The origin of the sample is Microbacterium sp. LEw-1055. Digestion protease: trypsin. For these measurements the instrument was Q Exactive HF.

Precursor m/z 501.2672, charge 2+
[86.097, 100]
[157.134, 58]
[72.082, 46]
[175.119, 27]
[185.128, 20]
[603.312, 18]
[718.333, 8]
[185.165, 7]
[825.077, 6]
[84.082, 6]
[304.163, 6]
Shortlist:
  ALVDGLEER [secure, 99%]
Elemental formula: C42H72N12O16; Intensity explained: 93%; Precursor neutral mass: 1000.520 Da
Peak annotations:
mz,ion
72.08,V immonium
86.10,L/I immonium
157.13,a2
175.12,y1
185.13,b2
304.16,y2
603.31,y5
718.33,y6